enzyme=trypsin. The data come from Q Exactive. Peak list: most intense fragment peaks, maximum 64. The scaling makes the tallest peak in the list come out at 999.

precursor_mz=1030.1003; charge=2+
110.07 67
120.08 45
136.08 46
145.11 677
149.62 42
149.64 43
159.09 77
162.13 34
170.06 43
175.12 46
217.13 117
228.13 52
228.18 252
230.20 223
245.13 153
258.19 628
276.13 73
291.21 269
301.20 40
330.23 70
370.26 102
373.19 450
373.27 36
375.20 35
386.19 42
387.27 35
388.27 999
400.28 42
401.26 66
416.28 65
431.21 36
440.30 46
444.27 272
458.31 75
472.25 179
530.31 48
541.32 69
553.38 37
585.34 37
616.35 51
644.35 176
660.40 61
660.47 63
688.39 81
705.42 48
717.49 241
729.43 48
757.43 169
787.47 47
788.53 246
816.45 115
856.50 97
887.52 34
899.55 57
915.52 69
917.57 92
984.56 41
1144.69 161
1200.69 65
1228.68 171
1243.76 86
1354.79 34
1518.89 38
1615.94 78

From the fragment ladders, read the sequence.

The precursor is at m/z 1030.1003, its charge is 2+, and its neutral mass is 2058.186 Da.

Here is the y series, read from the C-terminus and starting from water plus a proton (19.018):
y1 291.21: +272.19 = K(+144.10)
y2 388.27: +97.06 = P
y3 660.47: +272.20 = K(+144.10)
y4 717.49: +57.02 = G
y5 788.53: +71.04 = A
y6 917.57: +129.04 = E
y8 1144.69: +227.12 = possibly A + R, or L/I + N, or Q + V
y9 1243.76: +99.07 = V
y11 1518.89: +275.13 = possibly F + Q
y12 1615.94: +97.05 = P
From the last y ion to the whole peptide (MH+): 443.25 = possibly L/I + W, after taking off the terminal +144.10

b series | from N-terminus | start H+ (1.007):
b1 258.19: +257.18 = L/I with the terminal +144.10
b2 444.27: +186.08 = W
b3 541.32: +97.05 = P
b4 688.39: +147.07 = F
b5 816.45: +128.06 = Q
b6 915.52: +99.07 = V

Combined: [iTRAQ4plex]-LWPFQV[227.12]EAGK[iTRAQ4plex]PK[iTRAQ4plex]. These steps give only the mass of each gap. L is written for L/I.

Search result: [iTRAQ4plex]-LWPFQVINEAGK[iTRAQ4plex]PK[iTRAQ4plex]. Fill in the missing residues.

The gap of 227.12 is IN, calculated 227.127.
Peptide mass: 2058.199 Da (calculated).

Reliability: 90%
Fragment ions: 120.08: imm(F); 145.11: cleaved tag; 159.09: imm(W); 217.13: int. PF-28; 228.13: int. QV; 230.20: a(1); 245.13: int. PF; 258.19: b(1); 276.13: int. FQ; 291.21: y(1); 330.23: int. GK[iTRAQ4plex]; 370.26: y(2)-18; 373.19: int. PFQ; 375.20: int. FQV; 388.27: y(2); 401.26: int. AGK[iTRAQ4plex]; 416.28: a(2); 431.21: int. WPF; 444.27: b(2); 472.25: int. PFQV; 530.31: int. EAGK[iTRAQ4plex]; 541.32: b(3); 585.34: int. PFQVI; 660.40: a(4); 660.47: y(3); 688.39: b(4); 717.49: y(4); 788.53: y(5); 816.45: b(5); 899.55: y(6)-18; 915.52: b(6); 917.57: y(6); 1144.69: y(8); 1243.76: y(9); 1354.79: y(10)-17; 1518.89: y(11); 1615.94: y(12)